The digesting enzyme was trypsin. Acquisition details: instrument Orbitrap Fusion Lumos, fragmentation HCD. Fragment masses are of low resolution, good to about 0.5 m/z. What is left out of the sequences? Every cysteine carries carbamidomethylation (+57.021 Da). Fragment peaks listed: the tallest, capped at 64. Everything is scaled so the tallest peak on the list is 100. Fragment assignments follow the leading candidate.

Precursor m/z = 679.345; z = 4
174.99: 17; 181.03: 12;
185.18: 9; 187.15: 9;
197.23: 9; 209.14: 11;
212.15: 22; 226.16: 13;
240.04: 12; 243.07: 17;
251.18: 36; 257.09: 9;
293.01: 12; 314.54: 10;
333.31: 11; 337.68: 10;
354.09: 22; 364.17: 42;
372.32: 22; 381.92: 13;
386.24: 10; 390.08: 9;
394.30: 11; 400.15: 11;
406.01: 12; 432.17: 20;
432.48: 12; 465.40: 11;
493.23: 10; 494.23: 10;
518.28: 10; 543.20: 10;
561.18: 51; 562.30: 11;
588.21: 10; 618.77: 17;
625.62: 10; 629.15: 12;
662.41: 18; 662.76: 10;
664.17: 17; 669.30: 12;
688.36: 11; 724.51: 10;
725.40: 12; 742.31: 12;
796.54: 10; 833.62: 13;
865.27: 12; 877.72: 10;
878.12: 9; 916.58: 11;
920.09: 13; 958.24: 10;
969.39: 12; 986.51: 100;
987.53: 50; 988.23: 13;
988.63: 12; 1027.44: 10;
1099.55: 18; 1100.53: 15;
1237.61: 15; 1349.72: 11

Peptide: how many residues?
22 residues in total.

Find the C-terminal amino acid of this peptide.
The residue is arginine (R).

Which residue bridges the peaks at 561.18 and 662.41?
The match is threonine (T): gap 101.23, residue mass 101.05.

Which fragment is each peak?
y1 +R (174.99) | y3 +EQ (432.17) | y4 +E (561.18) | y5 +T (662.41) | y8 +PNL (986.51) | y9 +L (1099.55) | y10^2 +H (618.77) | y11 +L (1349.72) | y13^2 +EI (796.54) | y14^2 +Y (878.12) | b2 +NK (243.07) | b5^2 +EQQ (314.54) | b6 +N (742.31) | y4-H2O (543.20) | y8-NH3 (969.39) | y8 iso1 (987.53) | y9 iso1 (1100.53)

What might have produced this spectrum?
NKEQQNAFYEILHLPNLTEEQR (99%)

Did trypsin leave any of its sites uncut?
The enzyme failed to cut after K2, giving a count of 1.